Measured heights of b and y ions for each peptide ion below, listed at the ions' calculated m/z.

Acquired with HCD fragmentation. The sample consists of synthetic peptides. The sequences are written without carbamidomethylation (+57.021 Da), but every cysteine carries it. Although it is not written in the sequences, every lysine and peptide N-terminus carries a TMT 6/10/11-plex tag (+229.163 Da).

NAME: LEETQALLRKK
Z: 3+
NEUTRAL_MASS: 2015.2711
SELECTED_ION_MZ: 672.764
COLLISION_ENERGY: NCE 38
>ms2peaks
343.254 [769] <b1>
367.270 [80] <y2++>
376.276 [999] <y1>
445.321 [100] <y3++>
472.297 [519] <b2>
501.863 [70] <y4++>
558.405 [110] <y5++>
593.924 [170] <y6++>
601.339 [470] <b3>
642.380 [140] <b9++>
657.953 [150] <y7++>
702.387 [120] <b4>
708.477 [669] <y8++>
733.534 [210] <y2>
772.998 [410] <y9++>
821.009 [50] <b10++>
837.519 [759] <y10++>
1014.567 [80] <b7>
1127.651 [50] <b8>
1415.946 [40] <y8>
END

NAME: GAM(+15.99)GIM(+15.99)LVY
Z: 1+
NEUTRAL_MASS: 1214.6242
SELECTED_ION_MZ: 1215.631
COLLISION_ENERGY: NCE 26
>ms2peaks
287.192 [22] <b1>
358.229 [79] <b2>
505.264 [146] <b3>
562.286 [67] <b4>
675.370 [483] <b5>
822.405 [258] <b6>
858.410 [22] <y7>
935.489 [449] <b7>
1034.558 [999] <b8>
END

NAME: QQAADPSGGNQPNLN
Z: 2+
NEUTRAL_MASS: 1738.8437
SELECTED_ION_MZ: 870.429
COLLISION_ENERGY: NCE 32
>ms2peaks
133.061 [20] <y1>
246.145 [70] <y2>
358.229 [70] <b1>
457.241 [509] <y4>
486.287 [100] <b2>
557.324 [120] <b3>
628.362 [220] <b4>
743.389 [999] <b5>
927.473 [100] <b7>
984.495 [40] <b8>
997.470 [40] <y10>
1041.516 [50] <b9>
1155.559 [130] <b10>
1283.618 [280] <b11>
END

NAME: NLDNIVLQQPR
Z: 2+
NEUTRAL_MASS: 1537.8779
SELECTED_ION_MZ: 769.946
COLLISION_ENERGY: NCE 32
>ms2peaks
175.119 [76] <y1>
272.172 [293] <y2>
344.213 [478] <b1>
400.230 [250] <y3>
457.297 [195] <b2>
528.289 [119] <y4>
572.324 [901] <b3>
641.373 [195] <y5>
686.367 [391] <b4>
740.441 [293] <y6>
799.451 [554] <b5>
853.525 [141] <y7>
898.520 [662] <b6>
967.568 [999] <y8>
1011.604 [358] <b7>
1082.595 [380] <y9>
1139.662 [261] <b8>
1195.679 [315] <y10>
1267.721 [206] <b9>
END

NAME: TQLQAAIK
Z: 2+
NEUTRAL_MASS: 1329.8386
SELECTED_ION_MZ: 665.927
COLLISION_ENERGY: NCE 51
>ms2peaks
331.218 [879] <b1>
376.276 [470] <y1>
459.276 [999] <b2>
489.360 [130] <y2>
560.397 [100] <y3>
572.361 [360] <b3>
631.434 [70] <y4>
700.419 [470] <b4>
771.456 [140] <b5>
842.493 [30] <b6>
END

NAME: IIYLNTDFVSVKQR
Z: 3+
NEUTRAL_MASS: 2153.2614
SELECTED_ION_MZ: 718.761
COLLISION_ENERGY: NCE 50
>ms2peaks
175.119 [280] <y1>
303.178 [70] <y2>
343.254 [999] <b1>
456.338 [779] <b2>
546.840 [10] <y7++>
619.402 [559] <b3>
660.435 [30] <y3>
732.486 [150] <b4>
759.504 [20] <y4>
846.536 [130] <y5>
945.604 [30] <y6>
1062.603 [40] <b7>
1092.673 [50] <y7>
1207.700 [10] <y8>
END

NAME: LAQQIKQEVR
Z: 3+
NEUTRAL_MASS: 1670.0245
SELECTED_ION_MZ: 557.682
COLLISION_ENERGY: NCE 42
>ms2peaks
175.119 [999] <y1>
274.187 [959] <y2>
343.254 [559] <b1>
403.230 [70] <y3>
414.291 [390] <b2>
444.777 [50] <y5++>
531.289 [150] <y4>
542.350 [380] <b3>
565.348 [60] <y7++>
570.879 [500] <b6++>
629.377 [140] <y8++>
634.908 [210] <b7++>
664.896 [360] <y9++>
670.409 [390] <b4>
699.429 [519] <b8++>
783.493 [140] <b5>
888.546 [50] <y5>
END